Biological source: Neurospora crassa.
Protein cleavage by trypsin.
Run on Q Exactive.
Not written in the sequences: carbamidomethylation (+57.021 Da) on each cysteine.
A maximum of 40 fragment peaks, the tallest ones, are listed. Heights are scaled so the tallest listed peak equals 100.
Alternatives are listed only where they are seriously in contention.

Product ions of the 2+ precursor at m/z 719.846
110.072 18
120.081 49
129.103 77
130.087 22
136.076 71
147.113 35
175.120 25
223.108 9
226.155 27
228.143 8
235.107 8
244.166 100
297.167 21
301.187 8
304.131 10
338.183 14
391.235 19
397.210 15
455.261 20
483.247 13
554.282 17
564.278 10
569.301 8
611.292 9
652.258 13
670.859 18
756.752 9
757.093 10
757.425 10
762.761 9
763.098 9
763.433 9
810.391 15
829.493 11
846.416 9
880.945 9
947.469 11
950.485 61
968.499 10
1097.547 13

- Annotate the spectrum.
  120.081 (immonium F), 129.103 (y1-H2O), 130.087 (y1-NH3), 147.113 (y1), 226.155 (y2-H2O), 228.143 (b2), 244.166 (y2), 297.167 (b3-H3PO4), 391.235 (y3), 397.210 (PLAD internal), 483.247 (b4-H3PO4), 554.282 (b5-H3PO4), 652.258 (b5), 670.859 (parent-H3PO4++), 950.485 (b9-H3PO4), 1097.547 (b10-H3PO4)

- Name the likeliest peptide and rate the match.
  * RAS(ph)WAPLADFPK (very high, 99%)

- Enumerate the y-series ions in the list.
  y1, y2 and y3.

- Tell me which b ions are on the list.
  b2 and b5.

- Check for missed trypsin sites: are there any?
  Yes, 1; the enzyme did not cut after R1.